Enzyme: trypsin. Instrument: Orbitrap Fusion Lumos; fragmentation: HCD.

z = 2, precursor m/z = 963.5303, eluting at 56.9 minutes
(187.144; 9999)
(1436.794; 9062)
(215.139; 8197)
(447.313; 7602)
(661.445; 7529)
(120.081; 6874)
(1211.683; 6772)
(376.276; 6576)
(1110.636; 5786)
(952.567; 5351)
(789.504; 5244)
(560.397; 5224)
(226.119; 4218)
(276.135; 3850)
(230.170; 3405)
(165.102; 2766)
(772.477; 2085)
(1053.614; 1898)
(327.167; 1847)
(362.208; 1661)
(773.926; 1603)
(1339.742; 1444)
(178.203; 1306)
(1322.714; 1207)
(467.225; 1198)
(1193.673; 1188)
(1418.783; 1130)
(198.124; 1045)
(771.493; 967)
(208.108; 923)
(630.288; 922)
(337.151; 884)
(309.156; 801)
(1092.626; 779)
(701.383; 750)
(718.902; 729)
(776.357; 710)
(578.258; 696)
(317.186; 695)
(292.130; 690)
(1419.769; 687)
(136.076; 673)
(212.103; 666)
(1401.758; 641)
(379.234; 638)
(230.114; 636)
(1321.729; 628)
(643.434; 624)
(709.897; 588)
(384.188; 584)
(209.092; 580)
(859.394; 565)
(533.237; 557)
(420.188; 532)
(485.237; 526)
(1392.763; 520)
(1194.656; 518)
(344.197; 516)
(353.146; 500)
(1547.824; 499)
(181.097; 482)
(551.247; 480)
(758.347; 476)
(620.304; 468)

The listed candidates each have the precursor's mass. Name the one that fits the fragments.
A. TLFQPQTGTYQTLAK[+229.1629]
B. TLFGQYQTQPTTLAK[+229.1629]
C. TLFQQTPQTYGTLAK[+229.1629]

A

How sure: 0.99
Explained peaks: 187.144 is a2, 1436.794 is y11, 215.139 is b2, 447.313 is y2, 661.445 is y4, 120.081 is imm F, 1211.683 is y9, 376.276 is y1, 1110.636 is y8, 952.567 is y6, 789.504 is y5, 560.397 is y3, 226.119 is QP internal, 276.135 is FQ internal, 230.170 is tag ion, 772.477 is y5-NH3, 1053.614 is y7, 327.167 is PQT internal, 362.208 is b3, 773.926 is y12-H2O++, 1339.742 is y10, 1322.714 is y10-NH3, 1193.673 is y9-H2O, 1418.783 is y11-H2O, 198.124 is QP-CO internal, 771.493 is y5-H2O, 309.156 is PQT-H2O internal, 1092.626 is y8-H2O, 718.902 is y11++, 292.130 is YQ internal, 1419.769 is y11-NH3, 136.076 is imm Y, 212.103 is QT-H2O internal, 230.114 is QT internal, 1321.729 is y10-H2O, 643.434 is y4-H2O, 709.897 is y11-H2O++, 384.188 is PQTG internal, 485.237 is PQTGT internal, 1194.656 is y9-NH3, 344.197 is b3-H2O, 1547.824 is y12-NH3